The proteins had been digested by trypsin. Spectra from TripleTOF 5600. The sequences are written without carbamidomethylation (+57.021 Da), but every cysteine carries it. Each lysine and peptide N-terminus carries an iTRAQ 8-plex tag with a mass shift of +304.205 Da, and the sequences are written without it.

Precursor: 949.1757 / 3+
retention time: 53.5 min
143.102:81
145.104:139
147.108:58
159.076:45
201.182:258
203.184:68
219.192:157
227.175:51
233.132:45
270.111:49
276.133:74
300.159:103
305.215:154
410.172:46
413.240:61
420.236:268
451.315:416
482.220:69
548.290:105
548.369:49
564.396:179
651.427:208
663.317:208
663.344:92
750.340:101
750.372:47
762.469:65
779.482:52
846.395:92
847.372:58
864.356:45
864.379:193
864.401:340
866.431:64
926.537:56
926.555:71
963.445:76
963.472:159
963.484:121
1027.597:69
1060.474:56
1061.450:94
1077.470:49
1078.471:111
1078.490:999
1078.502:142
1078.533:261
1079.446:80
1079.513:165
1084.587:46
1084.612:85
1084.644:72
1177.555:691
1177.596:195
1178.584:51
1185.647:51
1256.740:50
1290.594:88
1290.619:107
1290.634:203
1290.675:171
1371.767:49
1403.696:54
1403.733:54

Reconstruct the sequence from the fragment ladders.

Precursor m/z 949.1757 at 3+ works out to 2844.505 Da neutral mass.

The y ions, taken from the C-terminus, build up from water plus a proton (19.018):
y1 451.315: +432.297 = K(+304.21)
y2 564.396: +113.081 = L/I
y3 651.427: +87.031 = S
y4 779.482: +128.055 = Q
y5 926.555: +147.073 = F
y6 1027.597: +101.042 = T
y8 1185.647: +158.050 = possibly A + S, or G + T (order not shown)
Intact peptide (MH+) less the final y ion: 1659.87 = a gap, not read here

The b series goes from the N-terminus, and its starting value is a proton (1.007):
b1 420.236: +419.229 = D with the terminal +304.21
b2 548.290: +128.054 = Q
b3 663.317: +115.027 = D
b5 864.401: +201.084 = possibly N + S (order not shown)
b6 963.472: +99.071 = V
b7 1078.490: +115.018 = D
b8 1177.555: +99.065 = V
b9 1290.634: +113.079 = L/I
b10 1403.733: +113.099 = L/I

b 1403.733 plus y 1185.647 differs from the neutral mass plus two protons by 257.14 = possibly R + T (order not shown)

These singly charged ions give only part of the sequence: DQD[201.084]VDVLL[257.14][158.050]TFQSLK. Read L as L or I.

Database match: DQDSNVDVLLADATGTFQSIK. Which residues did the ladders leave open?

201.084 = SN (calculated 201.075)
257.14 = ADA (calculated 257.101)
158.050 = TG (calculated 158.069)
Peptide mass: 2844.497 Da (calculated).

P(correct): 99%
Peak assignments: b7 1078.490, b8 1177.555, y1 451.315, b5 864.401, b1 420.236, b3 663.317, y3 651.427, b9 1290.634, y2 564.396, b6 963.472, b2 548.290, b7-NH3 1061.450, b5-H2O 846.395, internal FQ 276.133, y7 1084.644, y5 926.555, y6 1027.597, y4-NH3 762.469, internal LLAD 413.240, b5-NH3 847.372, b7-H2O 1060.474, b10 1403.733, y4 779.482, internal LL 227.175, y8 1185.647, y9 1256.740, y10 1371.767, b4 750.372, internal TG 159.076